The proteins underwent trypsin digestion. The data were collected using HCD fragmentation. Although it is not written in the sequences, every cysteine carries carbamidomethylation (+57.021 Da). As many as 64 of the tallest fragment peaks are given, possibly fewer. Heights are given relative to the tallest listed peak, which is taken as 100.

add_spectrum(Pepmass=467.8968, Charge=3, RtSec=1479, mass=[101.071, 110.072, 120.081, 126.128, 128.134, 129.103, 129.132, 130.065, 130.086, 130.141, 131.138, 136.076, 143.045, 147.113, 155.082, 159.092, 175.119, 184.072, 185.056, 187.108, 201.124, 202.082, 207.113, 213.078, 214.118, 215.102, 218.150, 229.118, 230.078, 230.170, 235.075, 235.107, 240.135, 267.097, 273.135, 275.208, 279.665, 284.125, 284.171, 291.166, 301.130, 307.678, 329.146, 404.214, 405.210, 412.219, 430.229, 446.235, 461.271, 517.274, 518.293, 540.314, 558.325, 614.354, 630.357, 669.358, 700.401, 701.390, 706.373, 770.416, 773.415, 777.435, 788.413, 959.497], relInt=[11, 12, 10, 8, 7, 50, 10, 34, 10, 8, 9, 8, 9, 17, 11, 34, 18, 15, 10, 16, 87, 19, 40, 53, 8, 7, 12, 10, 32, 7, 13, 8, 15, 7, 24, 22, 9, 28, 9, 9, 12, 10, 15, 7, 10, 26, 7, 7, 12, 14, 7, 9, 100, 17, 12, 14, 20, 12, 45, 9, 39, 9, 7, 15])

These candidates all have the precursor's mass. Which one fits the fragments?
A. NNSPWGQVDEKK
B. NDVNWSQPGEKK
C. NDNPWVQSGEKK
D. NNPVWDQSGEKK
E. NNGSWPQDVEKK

B

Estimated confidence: near certain, 99%
Peak labels: 101.071 = imm Q, 129.103 = y_1-H2O, 130.086 = y_1-NH3, 147.113 = y_1, 159.092 = imm W, 202.082 = a_2, 230.078 = b_2, 275.208 = y_2, 279.665 = y_5²⁺, 284.125 = int. PGE, 329.146 = b_3, 412.219 = int. PGEK, 461.271 = y_4, 540.314 = y_5-H2O, 558.325 = y_5, 669.358 = y_6-NH3, 773.415 = y_7, 959.497 = y_8